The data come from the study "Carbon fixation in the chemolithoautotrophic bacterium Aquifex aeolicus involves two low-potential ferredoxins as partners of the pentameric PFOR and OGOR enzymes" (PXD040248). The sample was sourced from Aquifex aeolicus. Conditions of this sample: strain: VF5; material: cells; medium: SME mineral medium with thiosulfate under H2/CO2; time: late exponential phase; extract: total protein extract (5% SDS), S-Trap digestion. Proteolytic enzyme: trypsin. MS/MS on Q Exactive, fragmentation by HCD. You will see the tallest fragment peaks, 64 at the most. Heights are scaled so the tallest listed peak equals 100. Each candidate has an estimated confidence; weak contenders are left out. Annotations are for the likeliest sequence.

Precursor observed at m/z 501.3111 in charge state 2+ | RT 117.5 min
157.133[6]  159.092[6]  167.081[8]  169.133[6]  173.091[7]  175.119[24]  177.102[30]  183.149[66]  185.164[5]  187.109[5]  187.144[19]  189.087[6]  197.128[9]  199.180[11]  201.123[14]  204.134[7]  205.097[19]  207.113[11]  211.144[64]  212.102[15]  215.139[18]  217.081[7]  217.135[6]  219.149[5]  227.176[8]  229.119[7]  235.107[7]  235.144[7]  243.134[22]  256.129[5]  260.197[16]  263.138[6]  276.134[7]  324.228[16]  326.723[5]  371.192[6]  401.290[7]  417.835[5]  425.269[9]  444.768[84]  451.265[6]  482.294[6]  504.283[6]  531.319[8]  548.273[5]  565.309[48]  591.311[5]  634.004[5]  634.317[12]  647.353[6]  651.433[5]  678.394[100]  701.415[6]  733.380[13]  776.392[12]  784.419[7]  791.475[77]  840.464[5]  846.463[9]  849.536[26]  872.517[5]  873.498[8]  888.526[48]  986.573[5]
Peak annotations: 175.119 y1+, 183.149 a2+, 199.180 int. LI-CO, 211.144 b2+, 227.176 int. LI, 324.228 b3+, 444.768 y7++, 451.265 y3+, 504.283 int. INLY, 565.309 y4+, 678.394 y5+, 791.475 y6+, 888.526 y7+
Matches: {"IPLINLYR": 0.99}
Formula: C48H80N12O11; Theoretical neutral mass: 1000.6070 Da; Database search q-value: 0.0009; Protein: Uncharacterized protein aq_591 (aq_591, O66853); Residues: 90-97; Species: Aquifex aeolicus; Observed mass: 1000.608 Da; Residues the ladder does not order: L6-Y7